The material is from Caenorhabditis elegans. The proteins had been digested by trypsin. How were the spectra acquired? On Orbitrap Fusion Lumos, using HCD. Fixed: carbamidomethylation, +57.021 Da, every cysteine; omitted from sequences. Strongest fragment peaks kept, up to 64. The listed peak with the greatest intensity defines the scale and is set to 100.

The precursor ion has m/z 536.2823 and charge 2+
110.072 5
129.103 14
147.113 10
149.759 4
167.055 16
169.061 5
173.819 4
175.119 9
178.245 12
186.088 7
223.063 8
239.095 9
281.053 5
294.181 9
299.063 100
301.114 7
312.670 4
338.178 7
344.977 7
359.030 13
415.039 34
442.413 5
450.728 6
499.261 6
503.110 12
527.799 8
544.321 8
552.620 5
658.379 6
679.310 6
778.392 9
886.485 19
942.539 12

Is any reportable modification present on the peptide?
No, nothing to report.

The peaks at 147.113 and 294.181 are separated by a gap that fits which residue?
The gap amounts to 147.068; the matching residue is phenylalanine (F) at residue mass 147.068.

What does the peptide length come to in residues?
9 residues.

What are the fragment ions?
147.113 is y1 +K, 294.181 is y2 +F, 658.379 is y5 +HQV, 886.485 is y7 +DL, 186.088 is b2 +GQ, 301.114 is b3 +D, 679.310 is b6 +LHQ, 778.392 is b7 +V, 129.103 is y1-H2O, 499.261 is y8-NH3++, 169.061 is b2-NH3, 110.072 is immonium H

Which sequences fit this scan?
GQDLHQVFK
Assignment confidence: 99%

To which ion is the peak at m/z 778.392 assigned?
m/z: 778.392 | Ion: b7 | Description: the first 7 residues (GQDLHQV), charge 1+

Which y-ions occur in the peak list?
y1, y2, y5 and y7.

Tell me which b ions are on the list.
b2, b3, b6 and b7.

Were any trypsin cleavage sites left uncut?
No missed sites.